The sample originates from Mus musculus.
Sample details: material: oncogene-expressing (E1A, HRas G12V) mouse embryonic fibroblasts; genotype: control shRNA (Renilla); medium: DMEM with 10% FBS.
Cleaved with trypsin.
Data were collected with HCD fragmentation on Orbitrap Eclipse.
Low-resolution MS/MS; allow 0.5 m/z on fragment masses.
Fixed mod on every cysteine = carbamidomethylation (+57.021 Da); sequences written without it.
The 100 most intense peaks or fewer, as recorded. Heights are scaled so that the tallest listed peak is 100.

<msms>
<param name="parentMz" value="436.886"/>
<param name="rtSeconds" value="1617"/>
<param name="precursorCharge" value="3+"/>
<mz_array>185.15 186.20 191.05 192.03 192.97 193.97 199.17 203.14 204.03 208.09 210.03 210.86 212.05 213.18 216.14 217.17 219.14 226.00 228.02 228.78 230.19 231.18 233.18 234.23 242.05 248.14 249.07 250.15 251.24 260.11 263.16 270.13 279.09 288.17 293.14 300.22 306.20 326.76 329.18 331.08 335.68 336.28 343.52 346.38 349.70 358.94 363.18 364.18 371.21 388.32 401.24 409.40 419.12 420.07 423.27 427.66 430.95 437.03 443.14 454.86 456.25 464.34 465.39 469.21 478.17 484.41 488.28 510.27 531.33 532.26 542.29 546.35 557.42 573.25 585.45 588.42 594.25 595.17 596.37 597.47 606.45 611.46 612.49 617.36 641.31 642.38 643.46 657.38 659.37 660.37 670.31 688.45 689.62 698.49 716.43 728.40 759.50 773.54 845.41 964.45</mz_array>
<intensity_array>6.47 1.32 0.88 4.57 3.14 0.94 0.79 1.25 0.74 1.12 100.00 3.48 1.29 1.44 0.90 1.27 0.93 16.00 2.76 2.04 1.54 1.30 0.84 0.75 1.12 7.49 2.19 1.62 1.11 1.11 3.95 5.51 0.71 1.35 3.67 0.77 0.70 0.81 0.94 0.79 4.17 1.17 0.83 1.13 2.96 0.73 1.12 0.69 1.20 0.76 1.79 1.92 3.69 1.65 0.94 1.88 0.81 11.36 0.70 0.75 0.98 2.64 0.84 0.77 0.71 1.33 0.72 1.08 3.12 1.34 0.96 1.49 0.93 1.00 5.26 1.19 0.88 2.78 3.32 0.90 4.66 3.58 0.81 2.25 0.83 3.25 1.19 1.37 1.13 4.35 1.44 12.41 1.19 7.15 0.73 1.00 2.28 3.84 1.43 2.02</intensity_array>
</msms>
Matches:
1) PSRDELFTDTK (0.99)
PTMs: none; Chemical formula: C56H89N15O21; Calculated monoisotopic mass: 1307.6357 Da; Share of listed intensity explained: 14%; Bonds covered: 6 of 10; Species: Mus musculus; Precursor neutral mass: 1307.636 Da; Order not fixed by the main ion series: R3-E5, T8-D9, T10-K11
Peak identities: 248.14 y2 +TK; 464.34 y4 +TD; 611.46 y5 +F; 606.45 y10 2+; 185.15 b2 +PS; 585.45 b5 +RDE; 698.49 b6 +L; 349.70 b6 2+; 531.33 b9 2+ +FTD; 465.39 y4 isotope; 612.49 y5 isotope